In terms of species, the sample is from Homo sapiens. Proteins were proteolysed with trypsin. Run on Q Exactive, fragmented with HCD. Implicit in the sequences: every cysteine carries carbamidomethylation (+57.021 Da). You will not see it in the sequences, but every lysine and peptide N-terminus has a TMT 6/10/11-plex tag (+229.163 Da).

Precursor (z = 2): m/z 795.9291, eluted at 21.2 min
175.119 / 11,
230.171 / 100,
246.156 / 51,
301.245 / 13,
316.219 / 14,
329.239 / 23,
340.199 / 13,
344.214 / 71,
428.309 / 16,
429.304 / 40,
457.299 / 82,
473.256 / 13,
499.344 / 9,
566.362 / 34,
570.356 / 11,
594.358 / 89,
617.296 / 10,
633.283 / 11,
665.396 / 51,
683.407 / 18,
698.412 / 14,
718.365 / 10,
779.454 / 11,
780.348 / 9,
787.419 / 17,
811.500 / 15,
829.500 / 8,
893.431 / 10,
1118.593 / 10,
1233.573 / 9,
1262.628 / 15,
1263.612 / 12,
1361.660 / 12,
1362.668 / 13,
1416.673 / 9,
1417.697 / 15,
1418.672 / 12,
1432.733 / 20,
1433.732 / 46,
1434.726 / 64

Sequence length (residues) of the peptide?
Length: 13 residues.

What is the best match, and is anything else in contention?
VVATTQMQAADAR (secure)

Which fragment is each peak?
| m/z | ion |
|---|---|
| 175.119 | y1 |
| 230.171 | intact tag |
| 246.156 | y2 |
| 301.245 | a1 |
| 329.239 | b1 |
| 428.309 | b2 |
| 499.344 | b3 |
| 787.419 | precursor-NH3^2 |
| 829.500 | b6 |
| 1262.628 | y12 |

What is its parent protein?
Aminopeptidase N (ANPEP, P15144), residues 206 to 218.